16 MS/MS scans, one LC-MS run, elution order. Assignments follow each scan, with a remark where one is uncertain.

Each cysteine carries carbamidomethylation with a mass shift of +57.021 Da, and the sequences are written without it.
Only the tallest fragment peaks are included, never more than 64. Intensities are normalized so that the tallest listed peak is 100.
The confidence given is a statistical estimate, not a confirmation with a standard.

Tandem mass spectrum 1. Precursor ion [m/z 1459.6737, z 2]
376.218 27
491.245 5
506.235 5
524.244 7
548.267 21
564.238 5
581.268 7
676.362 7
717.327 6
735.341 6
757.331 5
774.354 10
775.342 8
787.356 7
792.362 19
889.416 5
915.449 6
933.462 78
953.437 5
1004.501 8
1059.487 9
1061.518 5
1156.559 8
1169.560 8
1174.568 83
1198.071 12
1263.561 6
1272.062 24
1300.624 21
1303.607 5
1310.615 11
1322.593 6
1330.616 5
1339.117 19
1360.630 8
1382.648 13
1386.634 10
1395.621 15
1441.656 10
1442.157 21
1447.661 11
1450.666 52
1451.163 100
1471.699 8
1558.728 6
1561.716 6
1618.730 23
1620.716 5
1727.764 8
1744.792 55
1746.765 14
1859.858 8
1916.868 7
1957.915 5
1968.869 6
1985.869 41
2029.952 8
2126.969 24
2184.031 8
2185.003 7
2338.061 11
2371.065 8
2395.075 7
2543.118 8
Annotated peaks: 376.218 is y4; 491.245 is y5; 506.235 is b6-H2O; 524.244 is b6; 548.267 is y6; 564.238 is b7-NH3; 581.268 is b7; 676.362 is y7; 717.327 is b9-H2O; 735.341 is b9; 774.354 is b10-H2O; 775.342 is b10-NH3; 792.362 is b10; 889.416 is b11; 915.449 is y10-H2O; 933.462 is y10; 1004.501 is y11; 1059.487 is b13; 1061.518 is y12; 1156.559 is y13-H2O; 1169.560 is y26 2+; 1174.568 is y13; 1198.071 is y27 2+; 1263.561 is b29-NH3 2+; 1272.062 is b29 2+; 1300.624 is b15; 1303.607 is y14; 1310.615 is y29 2+; 1322.593 is b30 2+; 1330.616 is y30-NH3 2+; 1339.117 is y30 2+; 1360.630 is y15; 1382.648 is y31 2+; 1386.634 is b32 2+; 1447.661 is y16; 1450.666 is parent-H2O 2+; 1451.163 is parent-NH3 2+; 1471.699 is b17; 1558.728 is b18; 1561.716 is y17; 1618.730 is y18; 1727.764 is b20-NH3; 1744.792 is b20; 1859.858 is y20; 1916.868 is y21; 1968.869 is b23-NH3; 1985.869 is b23; 2029.952 is y22; 2126.969 is y23; 2184.031 is y24; 2338.061 is y26; 2371.065 is b27; 2395.075 is y27; 2543.118 is b29
Interpretation: GPSGPQGPGGPP[Oxidation]GP[Oxidation]KGNSGEP[Oxidation]GAP[Oxidation]GSKGDTGAK
Certainty: fair, 75%
Not ruled out: n/a

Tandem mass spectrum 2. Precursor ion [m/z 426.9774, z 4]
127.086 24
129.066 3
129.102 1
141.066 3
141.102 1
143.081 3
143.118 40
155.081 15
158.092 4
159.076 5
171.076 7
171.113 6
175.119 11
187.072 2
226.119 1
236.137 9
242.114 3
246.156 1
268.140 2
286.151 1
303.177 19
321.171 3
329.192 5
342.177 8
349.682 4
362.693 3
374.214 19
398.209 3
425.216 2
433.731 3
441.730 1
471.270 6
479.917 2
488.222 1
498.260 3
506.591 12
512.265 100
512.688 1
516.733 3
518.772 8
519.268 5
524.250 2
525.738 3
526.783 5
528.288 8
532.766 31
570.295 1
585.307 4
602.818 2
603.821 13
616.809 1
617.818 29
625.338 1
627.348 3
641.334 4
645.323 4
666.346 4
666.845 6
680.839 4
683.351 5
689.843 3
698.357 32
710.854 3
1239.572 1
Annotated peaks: 127.086 is int. PG-CO; 129.066 is int. GA; 143.081 is int. P[Oxidation]G-CO; 143.118 is a2; 155.081 is int. PG; 158.092 is y1-NH3; 159.076 is int. GE-CO; 171.076 is int. P[Oxidation]G; 171.113 is b2; 175.119 is y1; 187.072 is int. GE; 226.119 is int. PGA; 236.137 is y5 2+; 242.114 is int. GAP[Oxidation]; 246.156 is y2; 286.151 is y3-NH3; 303.177 is y3; 321.171 is y7 2+; 342.177 is b7 2+; 374.214 is y4; 425.216 is y10-NH3 2+; 433.731 is y10 2+; 471.270 is y5; 512.265 is y16 3+; 528.288 is y6; 617.818 is b13 2+; 641.334 is y7; 666.346 is b14 2+; 666.845 is b14 2+ iso1; 683.351 is b7
Interpretation: GLP[Oxidation]GERGRPGAP[Oxidation]GPAGAR
Certainty: tentative, 55%
Not ruled out: GLPGERGRP[Oxidation]GAP[Oxidation]GPAGAR - speculative, 15%
The peaks do not settle the modification site.

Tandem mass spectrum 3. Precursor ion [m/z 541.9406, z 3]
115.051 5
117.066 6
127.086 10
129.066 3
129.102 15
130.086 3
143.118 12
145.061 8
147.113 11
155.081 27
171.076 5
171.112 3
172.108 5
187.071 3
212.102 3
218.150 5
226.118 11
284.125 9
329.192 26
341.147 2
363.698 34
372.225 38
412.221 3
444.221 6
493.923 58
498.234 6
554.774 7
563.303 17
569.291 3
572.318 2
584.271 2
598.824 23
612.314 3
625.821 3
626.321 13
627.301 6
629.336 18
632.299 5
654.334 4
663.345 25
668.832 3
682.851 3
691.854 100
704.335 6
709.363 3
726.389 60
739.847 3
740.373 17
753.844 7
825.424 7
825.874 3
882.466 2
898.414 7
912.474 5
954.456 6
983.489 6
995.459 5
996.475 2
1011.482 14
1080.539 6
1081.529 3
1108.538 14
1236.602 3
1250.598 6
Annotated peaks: -
Interpretation: no confident match

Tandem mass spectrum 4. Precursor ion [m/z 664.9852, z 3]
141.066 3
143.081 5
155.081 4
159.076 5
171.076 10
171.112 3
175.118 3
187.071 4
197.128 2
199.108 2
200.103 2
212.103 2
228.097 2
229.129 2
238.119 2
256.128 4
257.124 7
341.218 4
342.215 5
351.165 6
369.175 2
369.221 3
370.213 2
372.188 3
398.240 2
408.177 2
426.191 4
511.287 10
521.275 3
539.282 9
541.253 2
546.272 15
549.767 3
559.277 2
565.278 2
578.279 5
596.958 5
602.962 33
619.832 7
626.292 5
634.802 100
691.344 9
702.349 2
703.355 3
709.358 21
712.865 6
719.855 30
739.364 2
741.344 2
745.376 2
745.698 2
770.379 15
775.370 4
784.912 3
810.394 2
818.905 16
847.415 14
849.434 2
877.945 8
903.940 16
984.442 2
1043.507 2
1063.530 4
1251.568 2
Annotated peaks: 143.081 is int. P[Oxidation]G-CO; 155.081 is int. GP; 159.076 is a2; 171.076 is int. P[Oxidation]G; 171.112 is int. GL; 175.118 is y1; 187.071 is b2; 199.108 is int. PT; 228.097 is int. GGP[Oxidation]; 238.119 is int. GPT-H2O; 256.128 is int. GPT; 369.175 is int. P[Oxidation]GPT; 539.282 is int. P[Oxidation]GPTGL; 541.253 is y11-NH3 2+; 549.767 is y11 2+; 565.278 is y18 3+; 578.279 is y12 2+; 602.962 is y19 3+; 626.292 is y13-NH3 2+; 634.802 is y13 2+; 691.344 is y14 2+; 719.855 is y15 2+; 770.379 is y16 2+; 810.394 is y17-NH3 2+; 818.905 is y17 2+; 847.415 is y18 2+; 903.940 is y19 2+; 984.442 is y10-NH3; 1251.568 is y13-NH3
Interpretation: GEP[Oxidation]GPTGLP[Oxidation]GPP[Oxidation]GERGGP[Oxidation]GSR
Certainty: fair, 75%
Not ruled out: n/a

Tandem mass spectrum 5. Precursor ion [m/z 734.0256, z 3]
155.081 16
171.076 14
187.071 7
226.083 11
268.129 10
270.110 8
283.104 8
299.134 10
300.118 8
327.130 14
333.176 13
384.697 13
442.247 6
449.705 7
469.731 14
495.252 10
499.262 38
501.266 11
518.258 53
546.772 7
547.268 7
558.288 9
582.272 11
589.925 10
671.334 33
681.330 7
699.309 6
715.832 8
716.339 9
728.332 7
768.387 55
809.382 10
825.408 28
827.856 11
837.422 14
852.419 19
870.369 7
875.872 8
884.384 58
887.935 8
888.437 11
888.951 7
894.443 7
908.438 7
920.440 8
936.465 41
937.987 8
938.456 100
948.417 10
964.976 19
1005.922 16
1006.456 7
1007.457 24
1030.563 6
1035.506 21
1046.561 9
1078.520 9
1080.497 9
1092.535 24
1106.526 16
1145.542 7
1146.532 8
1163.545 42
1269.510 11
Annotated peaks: 155.081 is int. GP; 171.076 is int. P[Oxidation]G; 187.071 is b2; 268.129 is int. GPP[Oxidation]; 270.110 is b3-H2O; 327.130 is b4-H2O; 333.176 is y3; 384.697 is y8 2+; 469.731 is y10 2+; 501.266 is y5; 518.258 is y11 2+; 546.772 is y12 2+; 558.288 is y6; 671.334 is y7; 768.387 is y8; 825.408 is y9; 920.440 is y10-H2O; 938.456 is y10; 1035.506 is y11; 1092.535 is y12
Interpretation: GETGPAGRPGEVGPP[Oxidation]GPP[Oxidation]GPAGEK
Certainty: tentative, 40%
Not ruled out: n/a

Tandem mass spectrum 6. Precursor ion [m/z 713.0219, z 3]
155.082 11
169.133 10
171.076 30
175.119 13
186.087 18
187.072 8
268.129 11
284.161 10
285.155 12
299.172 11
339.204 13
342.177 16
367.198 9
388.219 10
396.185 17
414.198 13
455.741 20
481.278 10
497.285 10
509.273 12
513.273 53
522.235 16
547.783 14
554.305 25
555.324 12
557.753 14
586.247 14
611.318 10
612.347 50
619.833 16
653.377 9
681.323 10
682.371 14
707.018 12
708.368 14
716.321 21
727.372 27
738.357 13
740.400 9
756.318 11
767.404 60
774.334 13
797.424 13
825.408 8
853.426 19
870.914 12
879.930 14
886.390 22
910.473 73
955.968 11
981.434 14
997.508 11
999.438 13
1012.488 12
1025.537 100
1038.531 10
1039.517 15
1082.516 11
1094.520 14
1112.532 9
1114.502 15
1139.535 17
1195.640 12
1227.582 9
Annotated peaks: -
Interpretation: no confident match

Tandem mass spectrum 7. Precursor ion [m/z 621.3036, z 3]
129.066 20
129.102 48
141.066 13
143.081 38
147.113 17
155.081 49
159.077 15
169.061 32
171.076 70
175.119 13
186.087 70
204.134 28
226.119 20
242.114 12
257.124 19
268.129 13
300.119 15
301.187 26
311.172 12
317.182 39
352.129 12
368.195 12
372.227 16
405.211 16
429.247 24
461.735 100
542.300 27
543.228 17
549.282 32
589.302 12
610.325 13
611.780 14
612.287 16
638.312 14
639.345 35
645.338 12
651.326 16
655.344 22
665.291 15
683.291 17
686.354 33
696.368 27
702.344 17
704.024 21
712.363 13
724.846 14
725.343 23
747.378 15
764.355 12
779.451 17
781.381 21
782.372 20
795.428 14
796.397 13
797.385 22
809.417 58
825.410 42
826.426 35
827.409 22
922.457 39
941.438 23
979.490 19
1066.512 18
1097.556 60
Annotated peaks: 129.102 is y1-H2O; 141.066 is b2-H2O; 147.113 is y1; 159.077 is b2; 204.134 is y2; 226.119 is int. GPA; 268.129 is int. GPP[Oxidation]; 372.227 is y4; 405.211 is y9 2+; 429.247 is y5; 461.735 is y10 2+; 542.300 is y6; 639.345 is y7; 665.291 is b8-H2O; 683.291 is b8; 696.368 is y8; 747.378 is y17 2+; 796.397 is b9; 809.417 is y9; 922.457 is y10; 979.490 is y11; 1066.512 is y12
Interpretation: TGPP[Oxidation]GP[Oxidation]SGISGP[Oxidation]P[Oxidation]GPP[Oxidation]GPAGK
Certainty: speculative, 35%
Not ruled out: TGP[Oxidation]P[Oxidation]GPSGISGP[Oxidation]P[Oxidation]GPP[Oxidation]GPAGK - speculative, 25%
The peaks do not settle the modification site.

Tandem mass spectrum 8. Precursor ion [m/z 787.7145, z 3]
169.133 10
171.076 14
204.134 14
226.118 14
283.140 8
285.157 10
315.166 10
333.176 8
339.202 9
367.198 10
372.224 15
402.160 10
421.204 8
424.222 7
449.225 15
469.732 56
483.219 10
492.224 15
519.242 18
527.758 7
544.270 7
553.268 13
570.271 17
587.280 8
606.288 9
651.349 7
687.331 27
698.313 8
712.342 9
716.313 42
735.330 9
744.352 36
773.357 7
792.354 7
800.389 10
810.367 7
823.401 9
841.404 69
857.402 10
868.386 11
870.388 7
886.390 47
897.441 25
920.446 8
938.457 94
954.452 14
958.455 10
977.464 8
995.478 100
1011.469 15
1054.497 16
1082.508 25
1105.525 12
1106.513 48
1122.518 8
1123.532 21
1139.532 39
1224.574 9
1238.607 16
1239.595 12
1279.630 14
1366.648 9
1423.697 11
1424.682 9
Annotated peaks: 171.076 is int. P[Oxidation]G; 204.134 is y2; 226.118 is int. GPA; 283.140 is int. QGP; 285.157 is int. GVQ; 315.166 is y3-H2O; 333.176 is y3; 367.198 is int. P[Oxidation]GPV; 402.160 is b5; 421.204 is y9 2+; 424.222 is int. P[Oxidation]GPVG; 469.732 is y10 2+; 483.219 is b11-H2O 2+; 492.224 is b11 2+; 519.242 is y5; 553.268 is y12-H2O 2+; 570.271 is b13 2+; 587.280 is b7; 687.331 is y7; 698.313 is b8-H2O; 712.342 is b16 2+; 716.313 is b8; 744.352 is y8; 800.389 is b18-H2O 2+; 823.401 is y18 2+; 841.404 is y9; 868.386 is b10-H2O; 886.390 is b10; 920.446 is y10-H2O; 938.457 is y10; 977.464 is y11-H2O; 995.478 is y11; 1082.508 is b12; 1105.525 is y12-H2O; 1106.513 is y12-NH3; 1122.518 is b13-NH3; 1123.532 is y12; 1139.532 is b13; 1238.607 is b14; 1279.630 is y14; 1366.648 is b15; 1423.697 is b16
Interpretation: GDTGAKGEP[Oxidation]GPVGVQGPPGPAGEEGK
Certainty: fair, 75%
Not ruled out: n/a

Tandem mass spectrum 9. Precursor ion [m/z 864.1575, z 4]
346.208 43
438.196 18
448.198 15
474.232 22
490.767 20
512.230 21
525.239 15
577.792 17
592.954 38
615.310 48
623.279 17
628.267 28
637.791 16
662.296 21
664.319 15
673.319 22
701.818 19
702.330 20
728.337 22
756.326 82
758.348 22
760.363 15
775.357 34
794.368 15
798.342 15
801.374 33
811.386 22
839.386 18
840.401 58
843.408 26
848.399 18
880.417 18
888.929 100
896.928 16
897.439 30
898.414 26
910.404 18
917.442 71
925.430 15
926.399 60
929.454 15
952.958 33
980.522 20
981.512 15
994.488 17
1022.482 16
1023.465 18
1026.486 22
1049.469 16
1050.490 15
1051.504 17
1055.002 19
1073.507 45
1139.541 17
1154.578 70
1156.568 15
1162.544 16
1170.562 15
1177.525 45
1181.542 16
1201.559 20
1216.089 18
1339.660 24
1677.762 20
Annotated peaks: 346.208 is y4; 438.196 is int. PPGAD; 512.230 is b11 2+; 577.792 is y13 2+; 592.954 is y20 3+; 615.310 is y7; 628.267 is int. P[Oxidation]GDRGE; 637.791 is b14 2+; 673.319 is b15 2+; 701.818 is b16 2+; 728.337 is a8; 756.326 is b8; 775.357 is b17 2+; 801.374 is y9; 839.386 is b19 2+; 840.401 is y19 2+; 843.408 is y29 3+; 880.417 is y20-NH3 2+; 888.929 is y20 2+; 917.442 is y21 2+; 926.399 is b10; 952.958 is y22 2+; 1026.486 is y23 2+; 1049.469 is b24-NH3 2+; 1055.002 is y24 2+; 1154.578 is y13; 1177.525 is b13; 1216.089 is y28 2+; 1339.660 is y15; 1677.762 is b19
Interpretation: GAP[Oxidation]GDRGEP[Oxidation]GPPGPAGFAGPPGADGQPGAKGEPGDAGAK
Certainty: speculative, 35%
Not ruled out: n/a

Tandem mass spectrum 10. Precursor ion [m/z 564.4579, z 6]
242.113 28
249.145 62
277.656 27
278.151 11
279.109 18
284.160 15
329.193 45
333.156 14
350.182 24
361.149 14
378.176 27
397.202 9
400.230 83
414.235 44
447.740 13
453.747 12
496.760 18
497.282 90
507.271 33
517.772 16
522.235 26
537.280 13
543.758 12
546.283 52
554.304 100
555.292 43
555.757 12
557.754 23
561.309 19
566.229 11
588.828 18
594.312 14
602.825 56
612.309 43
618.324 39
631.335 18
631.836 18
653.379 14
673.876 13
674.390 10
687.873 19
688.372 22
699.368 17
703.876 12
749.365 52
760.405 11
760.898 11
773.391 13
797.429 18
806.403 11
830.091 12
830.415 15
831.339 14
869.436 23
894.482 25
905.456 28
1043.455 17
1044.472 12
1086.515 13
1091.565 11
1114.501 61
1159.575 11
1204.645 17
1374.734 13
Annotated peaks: -
Interpretation: none found

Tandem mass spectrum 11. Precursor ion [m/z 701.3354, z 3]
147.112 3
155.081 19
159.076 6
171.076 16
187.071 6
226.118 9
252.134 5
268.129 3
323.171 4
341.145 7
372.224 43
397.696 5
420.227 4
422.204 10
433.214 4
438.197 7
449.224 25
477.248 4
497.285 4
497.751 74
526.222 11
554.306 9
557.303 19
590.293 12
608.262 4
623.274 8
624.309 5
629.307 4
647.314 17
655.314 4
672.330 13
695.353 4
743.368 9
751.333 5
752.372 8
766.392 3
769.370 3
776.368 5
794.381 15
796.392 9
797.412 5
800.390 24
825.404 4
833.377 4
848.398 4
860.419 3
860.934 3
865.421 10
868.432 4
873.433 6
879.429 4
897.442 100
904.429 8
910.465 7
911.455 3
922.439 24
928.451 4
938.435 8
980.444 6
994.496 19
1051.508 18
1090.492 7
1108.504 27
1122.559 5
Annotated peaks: 147.112 is y1; 155.081 is int. PG; 159.076 is a2; 171.076 is int. P[Oxidation]G; 187.071 is b2; 226.118 is int. QP; 252.134 is int. PGP; 268.129 is int. GPP[Oxidation]; 323.171 is int. AGPP; 341.145 is b4; 372.224 is y4; 422.204 is int. PGPP[Oxidation]G; 438.197 is b5; 449.224 is y10 2+; 497.751 is y11 2+; 526.222 is int. PGADGQ; 557.303 is y6; 608.262 is b7; 672.330 is y7; 743.368 is y8; 800.390 is y9; 833.377 is b10; 879.429 is y10-H2O; 897.442 is y10; 980.444 is b11; 994.496 is y11; 1051.508 is y12; 1090.492 is b13-H2O; 1108.504 is b13; 1122.559 is y13
Interpretation: GEPGPP[Oxidation]GPAGFAGPPGADGQPGAK
Certainty: fair, 65%
Not ruled out: n/a

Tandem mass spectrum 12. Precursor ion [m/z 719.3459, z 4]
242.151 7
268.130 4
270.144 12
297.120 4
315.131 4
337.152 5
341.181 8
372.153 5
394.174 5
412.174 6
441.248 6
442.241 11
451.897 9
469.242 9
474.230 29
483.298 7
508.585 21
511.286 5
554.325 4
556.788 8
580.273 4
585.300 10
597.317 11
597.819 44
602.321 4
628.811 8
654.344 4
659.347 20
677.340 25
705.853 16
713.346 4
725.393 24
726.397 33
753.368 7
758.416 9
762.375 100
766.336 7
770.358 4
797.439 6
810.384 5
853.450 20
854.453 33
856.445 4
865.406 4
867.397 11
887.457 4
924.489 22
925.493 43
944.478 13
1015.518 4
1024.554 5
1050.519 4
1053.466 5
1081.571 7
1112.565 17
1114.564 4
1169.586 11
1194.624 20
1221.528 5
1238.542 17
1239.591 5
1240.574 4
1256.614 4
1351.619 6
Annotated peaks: 242.151 is int. KP[Oxidation]; 268.130 is int. GPP[Oxidation]; 297.120 is b3-H2O; 315.131 is b3; 341.181 is int. GLP[Oxidation]G; 372.153 is b4; 451.897 is y14 3+; 474.230 is y4; 508.585 is y16 3+; 556.788 is y11 2+; 585.300 is y12 2+; 602.321 is y5; 628.811 is y13 2+; 659.347 is y6; 677.340 is y14 2+; 705.853 is y15 2+; 753.368 is y16-H2O 2+; 758.416 is y7; 762.375 is y16 2+; 887.457 is y8; 944.478 is y9; 1015.518 is y10; 1053.466 is b11; 1112.565 is y11; 1169.586 is y12; 1221.528 is b13-NH3; 1238.542 is b13; 1239.591 is y13-NH3; 1256.614 is y13; 1351.619 is b14
Interpretation: GEQGPP[Oxidation]GPP[Oxidation]GFQGLP[Oxidation]GPSGPAGEVGKP[Oxidation]GER
Certainty: tentative, 60%
Not ruled out: n/a

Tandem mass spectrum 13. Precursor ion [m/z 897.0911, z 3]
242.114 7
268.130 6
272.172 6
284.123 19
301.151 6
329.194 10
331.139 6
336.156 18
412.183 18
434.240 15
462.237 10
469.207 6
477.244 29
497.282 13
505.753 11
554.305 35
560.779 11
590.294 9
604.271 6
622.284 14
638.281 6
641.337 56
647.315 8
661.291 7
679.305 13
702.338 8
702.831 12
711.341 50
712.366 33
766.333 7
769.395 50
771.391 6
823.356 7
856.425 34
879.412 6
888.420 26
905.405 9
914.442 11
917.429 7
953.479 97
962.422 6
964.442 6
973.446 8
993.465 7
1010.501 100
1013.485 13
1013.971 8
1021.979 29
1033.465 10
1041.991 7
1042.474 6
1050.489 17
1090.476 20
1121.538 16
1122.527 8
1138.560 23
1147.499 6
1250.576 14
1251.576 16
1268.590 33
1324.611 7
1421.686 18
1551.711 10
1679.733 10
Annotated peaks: 242.114 is int. GSP; 268.130 is int. GPP[Oxidation]; 272.172 is y2; 284.123 is int. PGE; 329.194 is y3; 331.139 is b4-H2O; 412.183 is int. PGEQ; 434.240 is a5; 462.237 is b5; 469.207 is int. PGEQG; 477.244 is y11 2+; 497.282 is y5; 505.753 is y12 2+; 554.305 is y6; 560.779 is y13-H2O 2+; 590.294 is b6; 641.337 is y7; 647.315 is b7; 702.338 is y16-H2O 2+; 702.831 is y16-NH3 2+; 711.341 is y16 2+; 712.366 is y8; 769.395 is y9; 856.425 is y10; 879.412 is y20-H2O 2+; 888.420 is y20 2+; 914.442 is b10; 953.479 is y11; 964.442 is y22-H2O 2+; 973.446 is y22 2+; 1010.501 is y12; 1021.979 is y23 2+; 1050.489 is y24 2+; 1121.538 is y13-NH3; 1138.560 is y13; 1250.576 is b14-H2O; 1251.576 is b14-NH3; 1268.590 is b14; 1324.611 is y15; 1421.686 is y16; 1551.711 is b17
Interpretation: GFSGLQGPP[Oxidation]GPP[Oxidation]GSPGEQGPSGASGPAGPR
Certainty: fair, 65%
Not ruled out: GFSGLQGPP[Oxidation]GP[Oxidation]PGSPGEQGPSGASGPAGPR - speculative, 5%
The peaks do not settle the modification site.

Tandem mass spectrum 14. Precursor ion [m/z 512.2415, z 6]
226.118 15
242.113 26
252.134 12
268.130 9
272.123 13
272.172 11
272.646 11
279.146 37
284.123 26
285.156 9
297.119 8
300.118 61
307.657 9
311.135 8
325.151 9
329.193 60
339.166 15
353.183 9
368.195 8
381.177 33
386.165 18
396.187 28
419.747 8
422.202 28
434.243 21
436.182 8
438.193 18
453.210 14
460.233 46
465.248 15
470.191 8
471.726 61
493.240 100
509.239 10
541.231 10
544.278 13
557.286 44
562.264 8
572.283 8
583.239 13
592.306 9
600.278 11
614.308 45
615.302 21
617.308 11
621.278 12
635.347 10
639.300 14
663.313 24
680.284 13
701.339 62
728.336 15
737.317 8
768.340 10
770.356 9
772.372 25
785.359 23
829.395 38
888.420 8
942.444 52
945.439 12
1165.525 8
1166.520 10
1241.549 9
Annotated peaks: 226.118 is int. PQ; 242.113 is int. GAP[Oxidation]; 252.134 is int. GPP; 268.130 is int. P[Oxidation]GP; 272.172 is y2; 279.146 is y5 2+; 284.123 is int. PGE; 300.118 is int. GEP[Oxidation]; 307.657 is y6 2+; 329.193 is y3; 339.166 is int. PGAP[Oxidation]; 381.177 is int. PPGE; 386.165 is int. P[Oxidation]GASG; 396.187 is int. P[Oxidation]GPQ; 422.202 is int. P[Oxidation]GPPG; 453.210 is int. P[Oxidation]GPQG; 460.233 is y4; 471.726 is y10 2+; 493.240 is int. P[Oxidation]GPPGA; 509.239 is parent-H2O 6+; 557.286 is y5; 583.239 is int. PGEP[Oxidation]GE; 592.306 is b7; 600.278 is int. P[Oxidation]GPQGF; 614.308 is y6; 621.278 is y13 2+; 701.339 is y7; 772.372 is y8; 829.395 is y9; 942.444 is y10; 1241.549 is y13
Interpretation: GLP[Oxidation]GPPGAP[Oxidation]GPQGFQGPPGEP[Oxidation]GEP[Oxidation]GASGPMGPR
Certainty: speculative, 15%
Not ruled out: GLPGPP[Oxidation]GAP[Oxidation]GPQGFQGPPGEP[Oxidation]GEP[Oxidation]GASGPMGPR - speculative, 15%
The peaks do not settle the modification site.

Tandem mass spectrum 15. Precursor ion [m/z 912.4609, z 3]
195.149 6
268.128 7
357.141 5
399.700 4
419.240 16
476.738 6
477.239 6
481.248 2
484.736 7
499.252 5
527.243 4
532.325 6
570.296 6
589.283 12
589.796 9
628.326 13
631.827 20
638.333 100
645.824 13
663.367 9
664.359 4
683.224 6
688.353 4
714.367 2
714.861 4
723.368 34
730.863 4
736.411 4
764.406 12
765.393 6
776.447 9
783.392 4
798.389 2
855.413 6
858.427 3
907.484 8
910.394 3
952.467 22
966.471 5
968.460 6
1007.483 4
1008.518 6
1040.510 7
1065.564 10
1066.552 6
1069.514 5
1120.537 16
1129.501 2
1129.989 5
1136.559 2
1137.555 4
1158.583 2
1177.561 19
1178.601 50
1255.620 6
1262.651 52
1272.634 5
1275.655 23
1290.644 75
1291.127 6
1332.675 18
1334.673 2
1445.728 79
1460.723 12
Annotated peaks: 268.128 is b3; 357.141 is int. P[Oxidation]GAD; 419.240 is y3; 481.248 is b5; 527.243 is int. P[Oxidation]GADGL; 532.325 is y4; 589.283 is b13 2+; 589.796 is y10 2+; 638.333 is y11 2+; 645.824 is b14 2+; 663.367 is y5; 714.367 is y13-H2O 2+; 714.861 is y13-NH3 2+; 723.368 is y13 2+; 730.863 is b16 2+; 736.411 is a8; 764.406 is b8; 776.447 is y6; 855.413 is b19-H2O 2+; 907.484 is y7; 1008.518 is y8; 1065.564 is y9; 1120.537 is b12; 1177.561 is b13; 1178.601 is y10; 1262.651 is a14; 1272.634 is b14-H2O; 1275.655 is y11; 1290.644 is b14; 1291.127 is y25 2+; 1332.675 is y12; 1445.728 is y13; 1460.723 is b16
Interpretation: GPP[Oxidation]GRP[Oxidation]GLP[Oxidation]GADGLP[Oxidation]GPP[Oxidation]GTMLMLPFR
Certainty: fair, 70%
Not ruled out: n/a

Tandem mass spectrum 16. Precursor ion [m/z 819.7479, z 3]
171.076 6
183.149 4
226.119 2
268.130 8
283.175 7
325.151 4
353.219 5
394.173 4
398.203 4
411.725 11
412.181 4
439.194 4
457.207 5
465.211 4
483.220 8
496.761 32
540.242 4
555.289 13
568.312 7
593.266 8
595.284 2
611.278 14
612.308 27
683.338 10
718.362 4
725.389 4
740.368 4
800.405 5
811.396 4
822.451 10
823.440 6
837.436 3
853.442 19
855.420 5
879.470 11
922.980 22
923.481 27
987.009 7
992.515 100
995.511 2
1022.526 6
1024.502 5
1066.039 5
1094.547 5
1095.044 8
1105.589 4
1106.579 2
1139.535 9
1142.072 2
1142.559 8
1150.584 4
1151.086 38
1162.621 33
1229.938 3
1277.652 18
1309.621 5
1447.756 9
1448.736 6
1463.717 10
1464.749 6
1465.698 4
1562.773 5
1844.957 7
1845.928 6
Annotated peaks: -
Interpretation: unassigned

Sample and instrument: Sample: Homo sapiens. Conditions of this sample: material: dermis (de-epithelialized skin); extract: 4 M guanidine hydrochloride (integral ECM fraction). Proteins were subjected to digestion with trypsin. MS/MS acquired on Q Exactive.